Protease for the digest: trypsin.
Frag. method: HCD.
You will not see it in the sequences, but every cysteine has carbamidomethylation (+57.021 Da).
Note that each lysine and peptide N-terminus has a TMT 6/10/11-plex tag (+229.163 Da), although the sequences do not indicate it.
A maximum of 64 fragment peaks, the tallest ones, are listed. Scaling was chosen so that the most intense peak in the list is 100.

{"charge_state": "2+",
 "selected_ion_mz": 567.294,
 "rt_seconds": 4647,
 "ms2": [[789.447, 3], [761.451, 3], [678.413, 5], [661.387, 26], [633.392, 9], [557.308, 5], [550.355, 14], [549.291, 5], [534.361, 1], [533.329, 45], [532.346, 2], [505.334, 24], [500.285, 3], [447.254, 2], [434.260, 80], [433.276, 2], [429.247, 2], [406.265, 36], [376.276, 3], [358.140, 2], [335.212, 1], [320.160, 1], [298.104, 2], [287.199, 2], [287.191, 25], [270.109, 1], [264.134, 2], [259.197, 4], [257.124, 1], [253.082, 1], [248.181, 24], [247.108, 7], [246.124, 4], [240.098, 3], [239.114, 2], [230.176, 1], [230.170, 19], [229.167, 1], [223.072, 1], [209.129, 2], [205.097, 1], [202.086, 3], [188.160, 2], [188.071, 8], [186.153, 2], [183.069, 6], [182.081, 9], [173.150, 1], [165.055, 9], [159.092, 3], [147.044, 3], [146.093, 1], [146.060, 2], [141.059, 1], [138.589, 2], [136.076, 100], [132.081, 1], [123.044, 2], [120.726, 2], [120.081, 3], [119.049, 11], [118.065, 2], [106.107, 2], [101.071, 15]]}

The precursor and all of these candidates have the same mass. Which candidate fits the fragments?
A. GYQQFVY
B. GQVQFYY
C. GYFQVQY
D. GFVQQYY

D
The b and y ions that match come to 2 for A, 3 for B, 2 for C and 6 for D.

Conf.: 0.95
Explained peaks: 182.081 (y1); 287.191 (b1); 434.260 (b2); 533.329 (b3); 661.387 (b4); 789.447 (b5); 259.197 (a1); 406.265 (a2); 505.334 (a3); 633.392 (a4); 761.451 (a5); 257.124 (int. QQ); 101.071 (imm Q); 120.081 (imm F); 136.076 (imm Y); 230.170 (intact tag)